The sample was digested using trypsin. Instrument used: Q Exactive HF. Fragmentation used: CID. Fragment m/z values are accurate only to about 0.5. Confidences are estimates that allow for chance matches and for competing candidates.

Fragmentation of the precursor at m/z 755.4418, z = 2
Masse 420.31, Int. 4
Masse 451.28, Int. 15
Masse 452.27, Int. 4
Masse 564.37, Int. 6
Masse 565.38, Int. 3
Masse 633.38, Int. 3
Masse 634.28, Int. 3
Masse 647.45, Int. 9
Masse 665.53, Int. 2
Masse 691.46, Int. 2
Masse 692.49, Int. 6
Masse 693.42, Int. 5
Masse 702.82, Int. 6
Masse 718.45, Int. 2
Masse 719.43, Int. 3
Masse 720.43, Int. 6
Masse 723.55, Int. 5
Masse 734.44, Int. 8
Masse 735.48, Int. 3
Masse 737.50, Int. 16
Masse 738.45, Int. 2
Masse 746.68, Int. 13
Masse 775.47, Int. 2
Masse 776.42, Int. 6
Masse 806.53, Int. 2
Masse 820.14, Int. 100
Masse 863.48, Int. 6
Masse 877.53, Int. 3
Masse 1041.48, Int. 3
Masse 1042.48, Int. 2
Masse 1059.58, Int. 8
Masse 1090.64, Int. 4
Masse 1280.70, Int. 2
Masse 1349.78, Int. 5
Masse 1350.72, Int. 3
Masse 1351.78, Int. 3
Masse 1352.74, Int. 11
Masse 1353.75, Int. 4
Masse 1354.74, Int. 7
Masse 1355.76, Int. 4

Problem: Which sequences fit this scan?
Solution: [TMTpro]-DLNESPVK[TMTpro] (confidence 98%)

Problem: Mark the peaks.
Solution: 451.28 y(1), 734.44 y(4), 1090.64 y(7), 420.31 b(1), 776.42 b(4), 1059.58 b(7), 1041.48 b(7)-H2O, 647.45 y(3) or b(3), 746.68 p-H2O(2+), 452.27 y(1) M+1, 735.48 y(4) M+1

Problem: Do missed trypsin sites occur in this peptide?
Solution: None.

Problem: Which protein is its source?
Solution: BRCA1-A complex subunit RAP80 (UIMC1, Q96RL1), residues 673 to 680.

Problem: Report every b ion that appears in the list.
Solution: b1, b4 and b7.